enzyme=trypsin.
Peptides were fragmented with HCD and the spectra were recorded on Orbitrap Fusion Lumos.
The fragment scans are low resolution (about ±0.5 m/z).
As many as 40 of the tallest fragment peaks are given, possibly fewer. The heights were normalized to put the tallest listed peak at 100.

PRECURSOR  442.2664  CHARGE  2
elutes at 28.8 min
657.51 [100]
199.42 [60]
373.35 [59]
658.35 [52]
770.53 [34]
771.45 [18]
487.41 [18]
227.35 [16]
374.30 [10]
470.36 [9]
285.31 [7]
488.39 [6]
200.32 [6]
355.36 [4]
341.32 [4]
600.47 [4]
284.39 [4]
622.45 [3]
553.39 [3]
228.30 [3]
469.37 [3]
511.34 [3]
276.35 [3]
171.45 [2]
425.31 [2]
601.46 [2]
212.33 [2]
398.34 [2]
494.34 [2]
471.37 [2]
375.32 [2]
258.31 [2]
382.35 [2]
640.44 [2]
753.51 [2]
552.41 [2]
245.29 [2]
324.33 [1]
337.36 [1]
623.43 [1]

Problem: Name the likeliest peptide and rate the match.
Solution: IIGINPEK (0.99)

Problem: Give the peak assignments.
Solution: 199.42 = a2+, 227.35 = b2+, 276.35 = y2+, 284.39 = b3+, 355.36 = y3-H2O+, 373.35 = y3+, 374.30 = y3+ iso1, 469.37 = y4-H2O+, 470.36 = y4-NH3+, 471.37 = y4-NH3+ iso1, 487.41 = y4+, 488.39 = y4+ iso1, 494.34 = b5-NH3+, 511.34 = b5+, 600.47 = y5+, 657.51 = y6+, 658.35 = y6+ iso1, 770.53 = y7+, 771.45 = y7+ iso1

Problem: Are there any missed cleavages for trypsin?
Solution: Missed sites: 0.

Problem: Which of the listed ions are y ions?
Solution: y2, y3, y4, y5, y6 and y7.

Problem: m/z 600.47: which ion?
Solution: The annotation at m/z 600.47 is y5+, which stands for the last 5 residues (INPEK), charge 1+.